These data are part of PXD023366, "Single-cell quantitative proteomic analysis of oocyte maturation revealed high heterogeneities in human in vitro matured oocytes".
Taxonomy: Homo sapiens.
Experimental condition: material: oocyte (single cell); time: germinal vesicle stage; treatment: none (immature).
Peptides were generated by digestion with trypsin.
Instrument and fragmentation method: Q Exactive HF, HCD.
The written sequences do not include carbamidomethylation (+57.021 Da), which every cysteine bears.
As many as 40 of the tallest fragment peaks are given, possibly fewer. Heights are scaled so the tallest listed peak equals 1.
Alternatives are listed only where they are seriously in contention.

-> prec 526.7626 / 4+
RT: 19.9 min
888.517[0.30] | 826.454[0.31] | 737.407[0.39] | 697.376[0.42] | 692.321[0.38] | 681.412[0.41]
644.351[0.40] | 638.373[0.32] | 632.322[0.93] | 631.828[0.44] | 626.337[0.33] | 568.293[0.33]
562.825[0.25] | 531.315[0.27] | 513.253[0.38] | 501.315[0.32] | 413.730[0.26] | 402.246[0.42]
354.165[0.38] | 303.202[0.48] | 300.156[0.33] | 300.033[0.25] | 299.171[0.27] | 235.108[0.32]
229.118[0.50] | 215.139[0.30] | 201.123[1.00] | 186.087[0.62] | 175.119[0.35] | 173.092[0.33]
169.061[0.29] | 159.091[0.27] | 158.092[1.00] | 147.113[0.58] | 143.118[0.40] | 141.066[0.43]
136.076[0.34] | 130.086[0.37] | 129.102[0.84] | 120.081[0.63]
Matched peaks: 175.119 is y1 | 402.246 is y4 | 501.315 is y5 | 638.373 is y6 | 888.517 is y8 | 562.825 is y10(2+) | 644.351 is y11(2+) | 737.407 is y13(2+) | 158.092 is y1-NH3 | 169.061 is b2-H2O | 136.076 is imm Y
Proposed peptides:
* EGSDGGQSVYHVHLHVLGGR, probable, 90%
Modifications: none
Mass error: -1.6 ppm
Peptide ends: one end was not made by the enzyme
Residues whose order the peaks leave open: E1-Q7, S8-V9, H11-V12, H13-L14, L17-G19